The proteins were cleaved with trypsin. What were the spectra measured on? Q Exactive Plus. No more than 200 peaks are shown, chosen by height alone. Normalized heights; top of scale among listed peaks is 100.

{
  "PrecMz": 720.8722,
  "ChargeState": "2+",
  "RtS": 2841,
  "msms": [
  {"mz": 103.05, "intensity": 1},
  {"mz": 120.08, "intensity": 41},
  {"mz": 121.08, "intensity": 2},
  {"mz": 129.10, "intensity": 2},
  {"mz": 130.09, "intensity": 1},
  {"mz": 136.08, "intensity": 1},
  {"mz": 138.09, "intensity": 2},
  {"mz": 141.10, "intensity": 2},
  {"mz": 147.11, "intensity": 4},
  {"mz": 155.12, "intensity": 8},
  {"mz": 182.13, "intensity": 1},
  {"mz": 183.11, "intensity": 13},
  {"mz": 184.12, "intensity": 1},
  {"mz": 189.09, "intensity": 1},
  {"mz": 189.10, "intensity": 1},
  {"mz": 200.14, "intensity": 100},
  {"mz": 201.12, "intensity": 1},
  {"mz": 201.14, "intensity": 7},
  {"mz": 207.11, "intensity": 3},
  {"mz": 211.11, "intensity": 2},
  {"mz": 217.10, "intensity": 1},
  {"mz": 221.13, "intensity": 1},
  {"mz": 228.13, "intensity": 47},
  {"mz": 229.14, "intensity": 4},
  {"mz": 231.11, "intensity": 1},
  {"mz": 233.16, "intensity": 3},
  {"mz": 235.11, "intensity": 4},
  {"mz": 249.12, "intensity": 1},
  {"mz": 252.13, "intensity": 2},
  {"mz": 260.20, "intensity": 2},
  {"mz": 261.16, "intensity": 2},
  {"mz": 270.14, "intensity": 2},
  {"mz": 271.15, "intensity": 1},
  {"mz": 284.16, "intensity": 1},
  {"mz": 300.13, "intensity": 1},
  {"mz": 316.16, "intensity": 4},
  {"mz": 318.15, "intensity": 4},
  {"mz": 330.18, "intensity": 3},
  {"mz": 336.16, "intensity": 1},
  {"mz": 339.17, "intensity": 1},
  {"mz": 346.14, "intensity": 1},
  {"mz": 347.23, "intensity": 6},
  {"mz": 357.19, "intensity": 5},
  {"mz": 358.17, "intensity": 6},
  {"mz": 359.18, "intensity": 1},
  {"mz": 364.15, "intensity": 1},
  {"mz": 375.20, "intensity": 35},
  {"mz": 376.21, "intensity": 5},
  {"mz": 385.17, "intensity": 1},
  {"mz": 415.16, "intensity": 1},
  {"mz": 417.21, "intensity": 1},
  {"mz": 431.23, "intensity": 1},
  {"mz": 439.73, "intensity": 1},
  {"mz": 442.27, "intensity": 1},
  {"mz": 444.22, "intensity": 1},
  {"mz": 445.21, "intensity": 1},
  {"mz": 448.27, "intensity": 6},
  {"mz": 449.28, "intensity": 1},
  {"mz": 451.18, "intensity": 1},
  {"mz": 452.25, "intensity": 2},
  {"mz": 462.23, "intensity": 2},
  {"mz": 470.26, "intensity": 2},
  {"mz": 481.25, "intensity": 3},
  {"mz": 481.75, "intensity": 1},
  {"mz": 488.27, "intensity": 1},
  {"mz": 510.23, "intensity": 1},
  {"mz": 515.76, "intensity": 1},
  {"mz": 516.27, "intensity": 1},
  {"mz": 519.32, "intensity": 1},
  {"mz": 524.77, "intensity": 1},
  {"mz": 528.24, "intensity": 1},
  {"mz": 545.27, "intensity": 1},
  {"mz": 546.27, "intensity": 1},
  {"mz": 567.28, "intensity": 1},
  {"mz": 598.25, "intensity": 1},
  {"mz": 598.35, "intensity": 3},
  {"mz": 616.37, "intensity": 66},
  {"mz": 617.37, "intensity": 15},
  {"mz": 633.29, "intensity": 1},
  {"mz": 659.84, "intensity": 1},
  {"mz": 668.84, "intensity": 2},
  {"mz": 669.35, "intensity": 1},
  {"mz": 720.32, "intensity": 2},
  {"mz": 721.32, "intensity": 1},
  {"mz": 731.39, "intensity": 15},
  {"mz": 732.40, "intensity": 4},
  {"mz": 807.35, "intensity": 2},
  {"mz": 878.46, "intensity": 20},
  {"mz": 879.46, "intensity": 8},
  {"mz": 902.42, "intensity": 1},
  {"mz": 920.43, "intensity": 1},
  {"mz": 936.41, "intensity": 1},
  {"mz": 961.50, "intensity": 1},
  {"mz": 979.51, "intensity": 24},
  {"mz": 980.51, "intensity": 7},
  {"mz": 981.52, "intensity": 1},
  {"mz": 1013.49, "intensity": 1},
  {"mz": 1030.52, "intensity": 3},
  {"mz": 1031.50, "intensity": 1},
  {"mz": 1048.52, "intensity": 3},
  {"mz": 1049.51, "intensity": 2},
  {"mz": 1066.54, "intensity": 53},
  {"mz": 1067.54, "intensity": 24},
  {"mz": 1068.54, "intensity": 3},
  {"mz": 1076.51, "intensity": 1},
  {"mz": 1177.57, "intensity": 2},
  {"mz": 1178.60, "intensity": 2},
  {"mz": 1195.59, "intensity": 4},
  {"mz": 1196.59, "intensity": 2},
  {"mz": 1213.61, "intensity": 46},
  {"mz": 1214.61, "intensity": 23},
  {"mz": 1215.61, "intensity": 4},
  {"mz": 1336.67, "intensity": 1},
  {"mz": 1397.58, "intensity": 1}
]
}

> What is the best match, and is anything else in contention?
NLFSTFDPATSLK (99%)

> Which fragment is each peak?
120.08 F immonium; 121.08 F immonium iso1; 129.10 y1-H2O; 130.09 y1-NH3; 147.11 y1; 183.11 int(SL-H2O); 184.12 int(SL-H2O) iso1; 189.09 int(ST); 200.14 a2; 201.12 int(SL); 201.14 a2 iso1; 207.11 int(FS-CO); 211.11 b2-NH3; 217.10 int(FS-H2O); 221.13 int(TF-CO); 228.13 b2; 229.14 b2 iso1; 231.11 int(TF-H2O); 233.16 int(LF-CO); 235.11 int(FS); 249.12 int(TF); 252.13 int(PAT-H2O); 260.20 y2; 261.16 int(LF); 270.14 int(PAT); 318.15 int(FST-H2O); 336.16 int(FST); 346.14 int(TFD-H2O); 347.23 y3; 357.19 b3-H2O; 358.17 b3-NH3; 359.18 b3-NH3 iso1; 364.15 int(TFD); 375.20 b3; 376.21 b3 iso1; 385.17 int(DPAT); 439.73 y8++; 444.22 b4-H2O; 445.21 b4-NH3; 448.27 y4; 449.28 y4 iso1; 451.18 int(STFD); 462.23 b4; 470.26 int(PATSL); 481.25 y9-H2O++; 481.75 y9-H2O++ iso1; 524.77 y10-H2O++; 545.27 b5-H2O; 598.35 y6-H2O; 616.37 y6; 617.37 y6 iso1; 731.39 y7; 732.40 y7 iso1; 878.46 y8; 879.46 y8 iso1; 961.50 y9-H2O; 979.51 y9; 980.51 y9 iso1; 1048.52 y10-H2O; 1049.51 y10-NH3; 1066.54 y10; 1067.54 y10 iso1; 1068.54 y10 iso2; 1213.61 y11; 1214.61 y11 iso1; 1215.61 y11 iso2

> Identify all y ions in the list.
y1, y2, y3, y4, y6, y7, y8, y9, y10 and y11.

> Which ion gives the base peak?
The peak at m/z 200.14 is assigned to a2, which represents the first 2 residues (NL), charge 1+, minus CO.

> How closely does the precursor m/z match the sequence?
Theoretical m/z 720.8721; mass error +0.1 ppm.

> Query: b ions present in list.
b2, b3 and b4.